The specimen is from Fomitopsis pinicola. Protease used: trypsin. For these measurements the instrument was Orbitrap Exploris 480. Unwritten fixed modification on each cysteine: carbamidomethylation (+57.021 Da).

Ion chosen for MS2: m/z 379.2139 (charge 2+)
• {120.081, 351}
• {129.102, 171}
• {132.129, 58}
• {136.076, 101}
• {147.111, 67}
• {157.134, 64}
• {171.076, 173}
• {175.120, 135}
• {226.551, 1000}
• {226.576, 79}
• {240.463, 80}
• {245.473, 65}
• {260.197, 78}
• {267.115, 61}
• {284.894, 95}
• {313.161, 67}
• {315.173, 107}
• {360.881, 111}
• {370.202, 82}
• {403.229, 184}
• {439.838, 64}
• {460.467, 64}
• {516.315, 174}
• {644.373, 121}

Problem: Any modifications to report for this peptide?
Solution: Yes, modified as follows: acetylation on the N-terminus.

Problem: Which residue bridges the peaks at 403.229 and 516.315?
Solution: The gap comes to 113.086. The residue that fits is leucine or isoleucine (L/I), residue mass 113.084.

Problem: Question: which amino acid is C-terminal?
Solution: Lysine (K)

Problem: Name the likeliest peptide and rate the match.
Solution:
  (+42.01)-AGALANAK [0.99]

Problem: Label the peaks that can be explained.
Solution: y1-H2O+ = 129.10 | y1+ = 147.11 | b2+ = 171.08 | precursor-H2O++ = 370.20 | y4+ = 403.23 | y5+ = 516.32 | y7+ = 644.37